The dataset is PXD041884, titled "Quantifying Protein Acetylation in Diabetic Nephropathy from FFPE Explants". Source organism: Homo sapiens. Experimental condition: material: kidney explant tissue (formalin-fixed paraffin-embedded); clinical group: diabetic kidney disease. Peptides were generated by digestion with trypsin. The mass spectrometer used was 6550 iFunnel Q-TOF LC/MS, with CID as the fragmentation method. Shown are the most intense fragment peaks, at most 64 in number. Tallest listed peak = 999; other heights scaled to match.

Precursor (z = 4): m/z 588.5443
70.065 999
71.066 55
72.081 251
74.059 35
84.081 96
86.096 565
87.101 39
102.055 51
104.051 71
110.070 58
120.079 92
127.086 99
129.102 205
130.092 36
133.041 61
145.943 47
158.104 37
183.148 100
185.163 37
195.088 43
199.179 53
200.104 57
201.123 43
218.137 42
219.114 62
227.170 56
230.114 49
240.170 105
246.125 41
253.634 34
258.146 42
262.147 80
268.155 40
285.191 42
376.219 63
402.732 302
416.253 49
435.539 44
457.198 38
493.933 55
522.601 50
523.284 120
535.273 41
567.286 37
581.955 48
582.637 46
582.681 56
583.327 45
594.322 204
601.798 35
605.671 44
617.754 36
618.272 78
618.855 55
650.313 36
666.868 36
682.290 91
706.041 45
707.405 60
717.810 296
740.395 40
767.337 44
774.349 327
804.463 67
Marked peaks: 74.06 = y1(2+) | 376.22 = y3 | 523.28 = y4 | 262.15 = y4(2+) | 594.32 = y5 | 707.41 = y6 | 804.46 = y7 | 402.73 = y7(2+) | 650.31 = b6 | 682.29 = b12(2+) | 717.81 = b13(2+) | 774.35 = b14(2+) | 129.10 = y1-18 | 258.15 = y2-17 | 253.63 = y4-17(2+) | 195.09 = int GH | 219.11 = int AF | 230.11 = int TQ | 70.07 = P immonium | 72.08 = V immonium | 84.08 = K-17 immonium | 86.10 = L/I immonium | 102.06 = E immonium | 104.05 = M immonium | 110.07 = H immonium | 120.08 = F immonium | 133.04 = C(cam) immonium | 87.10 = L/I immonium+i
Putative peptide: KGETFSC[Carbamidomethyl]MVGHEALPLAFTQK, probability 90%
Modified residues: carbamidomethylation on C7
Precursor error: +1.3 ppm
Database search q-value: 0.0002
Observed mass: 2350.148 Da
Order not fixed by the main ion series: K1-S6, C7-E12, T19-Q20